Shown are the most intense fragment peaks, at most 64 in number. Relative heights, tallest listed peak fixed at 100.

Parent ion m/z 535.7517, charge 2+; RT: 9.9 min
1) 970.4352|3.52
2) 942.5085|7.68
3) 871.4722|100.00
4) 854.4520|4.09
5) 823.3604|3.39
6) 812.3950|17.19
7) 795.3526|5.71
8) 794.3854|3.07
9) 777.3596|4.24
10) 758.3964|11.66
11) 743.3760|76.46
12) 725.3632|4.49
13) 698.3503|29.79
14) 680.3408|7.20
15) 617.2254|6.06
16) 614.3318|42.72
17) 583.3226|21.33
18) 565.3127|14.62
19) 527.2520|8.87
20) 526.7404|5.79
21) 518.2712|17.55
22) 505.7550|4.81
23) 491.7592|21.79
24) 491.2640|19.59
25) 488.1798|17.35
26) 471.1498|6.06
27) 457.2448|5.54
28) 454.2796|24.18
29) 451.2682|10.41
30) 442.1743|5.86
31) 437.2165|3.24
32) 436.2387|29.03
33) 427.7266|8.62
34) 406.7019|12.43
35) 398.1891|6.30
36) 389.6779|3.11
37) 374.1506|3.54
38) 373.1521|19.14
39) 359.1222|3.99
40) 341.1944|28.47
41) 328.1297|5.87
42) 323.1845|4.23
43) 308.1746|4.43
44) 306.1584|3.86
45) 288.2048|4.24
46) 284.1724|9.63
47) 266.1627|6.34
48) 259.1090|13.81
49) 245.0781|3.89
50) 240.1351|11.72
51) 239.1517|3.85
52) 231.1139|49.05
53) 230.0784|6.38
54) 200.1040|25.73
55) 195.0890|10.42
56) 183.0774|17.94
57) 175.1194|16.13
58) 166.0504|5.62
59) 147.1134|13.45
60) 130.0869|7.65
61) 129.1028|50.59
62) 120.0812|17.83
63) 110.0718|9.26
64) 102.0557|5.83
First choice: [Glu->pyro-Glu]-EFNDELGHK
Certainty: leaning
Alternatives: n/a
Precursor neutral mass: 1069.489 Da
Peak assignments: immonium E at 102.0557 | immonium H at 110.0718 | immonium F at 120.0812 | y1-H2O at 129.1028 | y1-NH3 at 130.0869 | y1 at 147.1134 | a2 at 231.1139 | b2 at 259.1090 | y2-H2O at 266.1627 | y2 at 284.1724 | int LGH at 308.1746 | y3-H2O at 323.1845 | y3 at 341.1944 | int NDE at 359.1222 | b3 at 373.1521 | y7-NH3++ at 398.1891 | y7++ at 406.7019 | int ELGH at 437.2165 | y4 at 454.2796 | b4-NH3 at 471.1498 | b4 at 488.1798 | prec-H2O++ at 526.7404 | y5-H2O at 565.3127 | y5 at 583.3226 | b5 at 617.2254 | y6-H2O at 680.3408 | y6 at 698.3503 | y7-H2O at 794.3854 | y7 at 812.3950

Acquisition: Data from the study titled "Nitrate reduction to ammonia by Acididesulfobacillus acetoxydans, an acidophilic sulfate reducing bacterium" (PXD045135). Species: Acididesulfobacillus acetoxydans. Sample conditions: strain: DSM 29876; material: cells; medium: anoxic basal medium with glycerol and yeast extract; time: mid-exponential phase; treatment: nitrate as electron acceptor (20 mM nitrate). Enzyme: trypsin. Acquired on Orbitrap Exploris 480 with HCD.